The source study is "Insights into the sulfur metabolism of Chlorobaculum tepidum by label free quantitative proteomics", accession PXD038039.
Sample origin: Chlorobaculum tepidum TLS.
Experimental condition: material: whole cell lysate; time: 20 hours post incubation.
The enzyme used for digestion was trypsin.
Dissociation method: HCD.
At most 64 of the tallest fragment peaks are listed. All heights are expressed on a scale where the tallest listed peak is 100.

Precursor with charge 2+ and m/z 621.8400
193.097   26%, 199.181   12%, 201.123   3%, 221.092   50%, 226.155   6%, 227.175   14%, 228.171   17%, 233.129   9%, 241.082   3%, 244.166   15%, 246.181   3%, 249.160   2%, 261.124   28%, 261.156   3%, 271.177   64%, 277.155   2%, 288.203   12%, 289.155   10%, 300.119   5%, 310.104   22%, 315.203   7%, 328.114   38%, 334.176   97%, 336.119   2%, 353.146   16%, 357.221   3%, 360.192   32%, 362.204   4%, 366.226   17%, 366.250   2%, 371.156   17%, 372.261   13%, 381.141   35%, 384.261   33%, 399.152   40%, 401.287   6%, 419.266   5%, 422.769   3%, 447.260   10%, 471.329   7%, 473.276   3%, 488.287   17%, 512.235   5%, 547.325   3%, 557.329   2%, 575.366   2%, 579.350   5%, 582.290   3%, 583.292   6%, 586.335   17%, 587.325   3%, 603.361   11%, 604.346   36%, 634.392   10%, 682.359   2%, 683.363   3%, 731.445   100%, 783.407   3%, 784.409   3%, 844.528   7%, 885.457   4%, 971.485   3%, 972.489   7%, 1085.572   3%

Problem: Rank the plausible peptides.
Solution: [Gln->pyro-Glu]-QESALPYVKPK
Confidence: 0.99

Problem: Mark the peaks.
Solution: y2 +PK (244.166) | y3 +K (372.261) | y4 +V (471.329) | y5 +Y (634.392) | y6 +P (731.445) | y6²⁺ (366.226) | y7 +L (844.528) | y7²⁺ (422.769) | b2 +[Gln->pyro-Glu]-QE (241.082) | b3 +S (328.114) | b4 +A (399.152) | b5 +L (512.235) | y2-H2O (226.155) | b3-H2O (310.104) | b4-H2O (381.141) | a3 (300.119) | a4 (371.156) | internal-PYV (360.192) | internal-LPYV (473.276) | internal-PYVK (488.287)

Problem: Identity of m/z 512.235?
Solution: Ion b5 is the peak at m/z 512.235: the first 5 residues (QESAL), charge 1+.

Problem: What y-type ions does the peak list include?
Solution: y2, y3, y4, y5, y6 and y7.